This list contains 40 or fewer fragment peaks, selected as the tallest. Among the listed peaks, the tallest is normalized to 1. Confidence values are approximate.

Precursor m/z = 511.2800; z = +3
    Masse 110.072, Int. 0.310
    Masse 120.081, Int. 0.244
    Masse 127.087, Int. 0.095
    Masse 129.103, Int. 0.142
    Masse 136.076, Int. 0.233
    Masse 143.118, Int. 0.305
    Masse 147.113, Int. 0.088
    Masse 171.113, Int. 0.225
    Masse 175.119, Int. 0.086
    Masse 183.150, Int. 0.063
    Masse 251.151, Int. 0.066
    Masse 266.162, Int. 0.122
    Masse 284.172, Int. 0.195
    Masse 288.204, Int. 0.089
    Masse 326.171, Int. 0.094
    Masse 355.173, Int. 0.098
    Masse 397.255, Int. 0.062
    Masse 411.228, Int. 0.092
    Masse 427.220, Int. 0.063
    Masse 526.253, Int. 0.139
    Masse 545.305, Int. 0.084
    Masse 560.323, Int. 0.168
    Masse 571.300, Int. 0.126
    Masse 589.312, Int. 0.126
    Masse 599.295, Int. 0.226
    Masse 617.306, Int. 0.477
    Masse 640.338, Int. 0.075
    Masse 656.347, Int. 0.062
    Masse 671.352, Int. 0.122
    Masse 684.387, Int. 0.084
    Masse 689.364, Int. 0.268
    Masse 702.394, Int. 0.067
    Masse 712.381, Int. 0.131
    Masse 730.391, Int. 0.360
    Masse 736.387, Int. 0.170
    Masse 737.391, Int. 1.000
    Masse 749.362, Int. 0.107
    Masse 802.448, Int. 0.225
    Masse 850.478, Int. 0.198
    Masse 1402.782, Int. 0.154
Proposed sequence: ESRPFILEYLHK, 99%
PTMs: none; Molecular formula: C72H110N18O19; Calculated mass: 1530.8195 Da; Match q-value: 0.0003; Protein match: Oxygen-insensitive NADPH nitroreductase (nfsA, A0A7H8UIU0); Taxon: Enterobacter cloacae; Observed mass: 1530.818 Da; Residues the ladder does not order: S2-F5
Peaks accounted for: 110.072 = imm H, 120.081 = imm F, 129.103 = y1-H2O, 136.076 = imm Y, 147.113 = y1, 251.151 = int. LH, 266.162 = y2-H2O, 284.172 = y2, 355.173 = b3-H2O, 397.255 = y3, 560.323 = y4, 589.312 = a5, 599.295 = b5-H2O, 617.306 = b5, 671.352 = y5-H2O, 689.364 = y5, 702.394 = a6, 712.381 = b6-H2O, 730.391 = b6, 802.448 = y6, 1402.782 = y11

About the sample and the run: Species: Enterobacter cloacae. Recorded for this sample: strain: ATCC 23355; material: cell lysate; extract: streptavidin enrichment of click-labelled proteins. Proteolysis: trypsin. Source instrument: Q Exactive Plus. Where isotope peaks gave a fragment's charge, it was converted to its singly charged m/z.